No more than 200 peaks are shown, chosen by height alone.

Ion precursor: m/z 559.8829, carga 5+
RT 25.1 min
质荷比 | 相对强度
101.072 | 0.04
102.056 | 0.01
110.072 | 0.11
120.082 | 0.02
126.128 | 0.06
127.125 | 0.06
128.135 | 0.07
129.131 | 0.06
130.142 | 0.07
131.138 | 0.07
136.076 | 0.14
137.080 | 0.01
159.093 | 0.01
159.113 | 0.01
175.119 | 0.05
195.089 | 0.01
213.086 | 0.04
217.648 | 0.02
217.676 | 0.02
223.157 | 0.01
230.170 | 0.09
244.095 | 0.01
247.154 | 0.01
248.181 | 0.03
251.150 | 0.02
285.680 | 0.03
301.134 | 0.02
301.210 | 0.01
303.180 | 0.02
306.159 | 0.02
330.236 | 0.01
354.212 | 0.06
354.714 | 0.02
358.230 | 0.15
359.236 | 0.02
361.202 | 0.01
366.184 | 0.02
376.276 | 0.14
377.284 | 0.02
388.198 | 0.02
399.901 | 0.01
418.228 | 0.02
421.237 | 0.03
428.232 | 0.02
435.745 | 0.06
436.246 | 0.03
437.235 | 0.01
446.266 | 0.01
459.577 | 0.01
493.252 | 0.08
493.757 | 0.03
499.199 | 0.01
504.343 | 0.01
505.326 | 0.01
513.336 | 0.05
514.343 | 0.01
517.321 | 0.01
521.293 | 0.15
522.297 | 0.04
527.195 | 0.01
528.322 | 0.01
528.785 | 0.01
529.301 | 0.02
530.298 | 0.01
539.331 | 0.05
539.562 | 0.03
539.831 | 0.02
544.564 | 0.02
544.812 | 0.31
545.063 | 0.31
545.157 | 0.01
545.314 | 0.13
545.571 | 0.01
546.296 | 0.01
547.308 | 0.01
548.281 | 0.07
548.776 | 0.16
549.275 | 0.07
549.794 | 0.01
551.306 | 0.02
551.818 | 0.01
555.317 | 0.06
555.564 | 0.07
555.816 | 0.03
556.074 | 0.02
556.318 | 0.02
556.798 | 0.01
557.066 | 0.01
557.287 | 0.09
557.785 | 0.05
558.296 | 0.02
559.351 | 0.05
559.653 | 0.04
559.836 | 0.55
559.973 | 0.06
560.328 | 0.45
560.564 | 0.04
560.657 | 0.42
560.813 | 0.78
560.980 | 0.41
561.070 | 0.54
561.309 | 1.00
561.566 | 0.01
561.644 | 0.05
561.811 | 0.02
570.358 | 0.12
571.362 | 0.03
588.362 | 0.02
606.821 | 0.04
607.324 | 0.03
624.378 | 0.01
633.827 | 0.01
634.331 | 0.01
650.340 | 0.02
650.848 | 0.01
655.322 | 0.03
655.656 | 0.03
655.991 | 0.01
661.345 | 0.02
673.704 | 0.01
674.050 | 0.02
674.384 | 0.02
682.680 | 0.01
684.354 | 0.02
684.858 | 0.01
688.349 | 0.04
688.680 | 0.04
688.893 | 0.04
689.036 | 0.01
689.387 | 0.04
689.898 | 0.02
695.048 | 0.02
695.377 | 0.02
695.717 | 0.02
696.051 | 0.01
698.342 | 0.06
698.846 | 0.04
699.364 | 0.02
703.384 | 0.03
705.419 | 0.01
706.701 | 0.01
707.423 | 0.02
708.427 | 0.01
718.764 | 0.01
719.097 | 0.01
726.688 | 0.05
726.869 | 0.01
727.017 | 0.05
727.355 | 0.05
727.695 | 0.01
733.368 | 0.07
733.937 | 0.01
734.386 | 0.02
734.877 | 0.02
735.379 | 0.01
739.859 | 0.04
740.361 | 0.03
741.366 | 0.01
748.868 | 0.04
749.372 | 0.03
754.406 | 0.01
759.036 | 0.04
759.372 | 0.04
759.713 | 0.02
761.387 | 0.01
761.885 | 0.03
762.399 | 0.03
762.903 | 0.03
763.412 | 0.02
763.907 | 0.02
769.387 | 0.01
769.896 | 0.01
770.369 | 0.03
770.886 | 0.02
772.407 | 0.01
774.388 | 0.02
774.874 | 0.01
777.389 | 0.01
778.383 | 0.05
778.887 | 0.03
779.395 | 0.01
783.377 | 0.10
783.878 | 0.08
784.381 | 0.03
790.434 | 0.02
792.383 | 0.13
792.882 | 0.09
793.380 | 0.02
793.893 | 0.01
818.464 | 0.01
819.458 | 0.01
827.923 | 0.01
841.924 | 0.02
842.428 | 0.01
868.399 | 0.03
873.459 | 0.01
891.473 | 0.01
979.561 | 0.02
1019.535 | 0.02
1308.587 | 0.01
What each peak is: y1 +K(tmt) 376.276, y2 +H 513.336, y3 +G 570.358, y3²⁺ 285.680, y4 +H 707.423, y4²⁺ 354.212, y5²⁺ +Y 435.745, y6²⁺ +D 493.252, y7²⁺ +Q 557.287, y8²⁺ +V 606.821, y9²⁺ +S 650.340, y14³⁺ 655.322, y15³⁺ +V 688.349, y16³⁺ +D 726.688, y17³⁺ +P 759.036, b1 +(tmt)-Q 358.230, b2 +Y 521.293, b4 +PD 733.368, b8²⁺ 633.827, b9²⁺ +E 698.342, b10²⁺ +T 748.868, b11²⁺ +S 792.383, b12²⁺ +V 841.924, y7-H2O²⁺ 548.281, y7-NH3²⁺ 548.776, b10-H2O²⁺ 739.859, b11-H2O²⁺ 783.377, a1 330.236, HG internal 195.089, PD internal 213.086, QD internal 244.095, imm. Q 101.072, imm. E 102.056, imm. H 110.072, imm. Y 136.076, tag ion 230.170, reporter 126.128, reporter 127.125, reporter 128.135, reporter 129.131, reporter 130.142, reporter 131.138, imm. Y+i 137.080, y4²⁺+i 354.714, b1+i 359.236, y5²⁺+i 436.246, y6²⁺+i 493.757, y2+i 514.343, b2+i 522.297, y7-NH3²⁺+i 549.275, y7²⁺+i 557.785, y3+i 571.362, y8²⁺+i 607.324, b8²⁺+i 634.331, y14³⁺+i 655.656, y14³⁺+2i 655.991, y15³⁺+i 688.680, b9²⁺+i 698.846, y4+i 708.427, y16³⁺+i 727.017, y16³⁺+2i 727.355, y16³⁺+3i 727.695, b10-H2O²⁺+i 740.361, b10²⁺+i 749.372, y17³⁺+i 759.372, y17³⁺+2i 759.713, b11-H2O²⁺+i 783.878, b11-H2O²⁺+2i 784.381, b11²⁺+i 792.882, b11²⁺+2i 793.380, b12²⁺+i 842.428
Putative peptide: (tmt)-QYPDVYRDETSVQDYHGHK(tmt)
Est. probability: 0.99
Close rivals: n/a
Calculated mass: 2794.3717 Da
Explained intensity: 33%
Source protein: Prolyl endopeptidase (Prep, O70196)
Location: 5-23
Protein's organism: Rattus norvegicus
Order taken from the database: Y6-D8

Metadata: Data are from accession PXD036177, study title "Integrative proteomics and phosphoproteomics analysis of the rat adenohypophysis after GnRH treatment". The analysed material came from Rattus norvegicus. Experimental condition: material: adenohypophysis; multiplexed conditions: negative control and GnRH (gonadorelin) treated. The protein sample was treated with trypsin for digestion. The fragmentation method was HCD, and the measurements were made on Q Exactive HF.